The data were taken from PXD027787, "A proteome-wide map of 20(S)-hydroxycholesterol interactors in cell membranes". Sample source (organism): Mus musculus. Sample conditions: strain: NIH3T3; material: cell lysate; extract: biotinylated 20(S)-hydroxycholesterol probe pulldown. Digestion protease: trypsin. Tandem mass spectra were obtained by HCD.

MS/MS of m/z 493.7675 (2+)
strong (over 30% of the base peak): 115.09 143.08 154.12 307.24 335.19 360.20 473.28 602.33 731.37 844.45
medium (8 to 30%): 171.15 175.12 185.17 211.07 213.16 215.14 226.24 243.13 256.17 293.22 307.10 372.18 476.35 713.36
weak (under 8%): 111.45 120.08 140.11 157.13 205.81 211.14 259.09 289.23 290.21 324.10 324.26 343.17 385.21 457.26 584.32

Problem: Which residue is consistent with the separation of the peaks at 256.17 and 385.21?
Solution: The gap is 129.04, which matches glutamate (E), residue mass 129.04.

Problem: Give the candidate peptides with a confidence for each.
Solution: [+43.0058]-VLEELGQR, 90%

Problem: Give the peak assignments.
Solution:
m/z 115.09: a1
m/z 143.08: b1
m/z 175.12: y1
m/z 215.14: internal-LE-CO
m/z 243.13: internal-LE
m/z 256.17: b2
m/z 259.09: internal-EE
m/z 343.17: y3-NH3
m/z 360.20: y3
m/z 372.18: internal-LEE
m/z 385.21: b3
m/z 473.28: y4
m/z 584.32: y5-H2O
m/z 602.33: y5
m/z 713.36: y6-H2O
m/z 731.37: y6
m/z 844.45: y7

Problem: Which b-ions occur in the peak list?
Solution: b1, b2 and b3.